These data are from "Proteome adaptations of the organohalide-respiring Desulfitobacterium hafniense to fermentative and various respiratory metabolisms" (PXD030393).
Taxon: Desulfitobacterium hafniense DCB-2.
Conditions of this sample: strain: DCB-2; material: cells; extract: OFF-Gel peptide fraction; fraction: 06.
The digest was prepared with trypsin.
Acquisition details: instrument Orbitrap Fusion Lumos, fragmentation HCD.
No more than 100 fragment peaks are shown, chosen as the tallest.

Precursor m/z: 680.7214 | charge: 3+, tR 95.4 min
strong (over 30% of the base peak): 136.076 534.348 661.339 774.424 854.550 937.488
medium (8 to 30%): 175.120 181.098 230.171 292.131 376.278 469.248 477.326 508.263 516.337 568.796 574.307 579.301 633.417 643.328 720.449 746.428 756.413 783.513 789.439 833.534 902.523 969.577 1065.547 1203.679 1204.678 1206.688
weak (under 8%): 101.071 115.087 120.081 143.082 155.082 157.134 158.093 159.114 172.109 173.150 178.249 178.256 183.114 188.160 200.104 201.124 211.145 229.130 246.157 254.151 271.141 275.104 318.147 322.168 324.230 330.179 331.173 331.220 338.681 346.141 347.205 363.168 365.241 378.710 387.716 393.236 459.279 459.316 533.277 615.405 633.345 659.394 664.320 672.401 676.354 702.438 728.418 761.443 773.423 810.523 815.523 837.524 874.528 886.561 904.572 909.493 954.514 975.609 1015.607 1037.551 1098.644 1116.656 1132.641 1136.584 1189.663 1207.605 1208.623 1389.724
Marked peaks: [(376.278, "y1"), (477.326, "y2"), (534.348, "y3"), (633.417, "y4"), (720.449, "y5"), (833.534, "y6"), (904.572, "y7"), (975.609, "y8"), (331.220, "b1"), (459.279, "b2"), (574.307, "b3"), (661.339, "b4"), (774.424, "b5"), (937.488, "b6"), (1065.547, "b7"), (1136.584, "b8"), (459.316, "y2-H2O"), (516.337, "y3-H2O"), (615.405, "y4-H2O"), (702.438, "y5-H2O"), (815.523, "y6-H2O"), (886.561, "y7-H2O"), (643.328, "b4-H2O"), (756.413, "b5-H2O"), (1389.724, "b11-H2O"), (633.345, "a4"), (746.428, "a5"), (909.493, "a6"), (1037.551, "a7"), (115.087, "internal AA-CO"), (143.082, "internal AA"), (172.109, "internal QA-CO"), (183.114, "internal SI-H2O"), (200.104, "internal QA"), (201.124, "internal SI"), (271.141, "internal QAA"), (292.131, "internal YQ"), (363.168, "internal YQA"), (101.071, "imm. Q"), (136.076, "imm. Y"), (230.171, "cleaved tag")]
Proposed sequence: [TMT6plex]-TQDSIYQAALSVGTK[TMT6plex]
Assignment confidence: firm, 99%
Competing matches: n/a
Mods: a TMT 6/10/11-plex tag on the N-terminus and a TMT 6/10/11-plex tag on K15 | Chemical formula: C84[13C]8H152N20[15N]2O29 | Monoisotopic mass: 2039.1305 Da | Explained intensity: 65% | Taxon: Desulfitobacterium hafniense | Order taken from the database: none
Apparently also in the isolation window: [TMT6plex]-YDAPLLLTAR, 2+, precursor 681.41. Ions: y1 175.120, y2 246.157, y3 347.205, b2 508.263, b3 579.301, b4 676.354, y7 783.513, b5 789.439, y8 854.550, b6 902.523, y9 969.577, b7 1015.607, b8 1116.656